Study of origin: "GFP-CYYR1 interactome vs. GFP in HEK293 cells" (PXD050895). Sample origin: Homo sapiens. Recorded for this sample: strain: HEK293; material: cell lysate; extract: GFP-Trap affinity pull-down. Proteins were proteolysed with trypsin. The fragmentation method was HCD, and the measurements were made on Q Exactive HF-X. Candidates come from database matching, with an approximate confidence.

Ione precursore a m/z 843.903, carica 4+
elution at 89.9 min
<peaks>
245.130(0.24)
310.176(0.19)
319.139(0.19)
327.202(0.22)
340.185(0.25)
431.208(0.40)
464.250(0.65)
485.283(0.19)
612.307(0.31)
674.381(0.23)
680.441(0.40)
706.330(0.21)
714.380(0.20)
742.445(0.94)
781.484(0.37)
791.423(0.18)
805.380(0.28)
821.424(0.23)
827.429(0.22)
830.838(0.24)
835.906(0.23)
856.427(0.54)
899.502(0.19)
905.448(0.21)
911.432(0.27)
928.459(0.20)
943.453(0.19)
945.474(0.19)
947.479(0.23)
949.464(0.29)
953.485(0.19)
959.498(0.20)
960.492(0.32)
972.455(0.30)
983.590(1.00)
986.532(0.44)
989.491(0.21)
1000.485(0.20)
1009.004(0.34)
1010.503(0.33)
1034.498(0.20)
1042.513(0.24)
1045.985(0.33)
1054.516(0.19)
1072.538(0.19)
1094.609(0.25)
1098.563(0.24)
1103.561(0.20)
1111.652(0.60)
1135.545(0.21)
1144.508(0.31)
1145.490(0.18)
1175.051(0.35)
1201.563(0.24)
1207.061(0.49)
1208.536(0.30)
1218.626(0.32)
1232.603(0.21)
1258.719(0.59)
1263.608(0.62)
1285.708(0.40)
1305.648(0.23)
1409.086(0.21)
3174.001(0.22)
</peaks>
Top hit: VDLNSNGFICDYELHELFKEANM[Oxidation]PLPGYK 0.90
Modified residues: oxidation on M23 | Formula: C152H226N36O47S2 | Intensity explained: 16% | Backbone bonds with an ion: 7 of 28 | Organism: Homo sapiens | Neutral mass: 3371.583 Da | Order taken from the database: V1-F8, C10-K19, E20-N22, P24-L25, P26-G27, Y28-K29
Ions assigned:
- y2, 310.176
- y4, 464.250
- y6, 674.381
- y7, 821.424
- b9-NH3, 943.453
- y10, 1135.545
- b20-H2O^2, 1175.051
- y20^2, 1207.061
- y21^2, 1263.608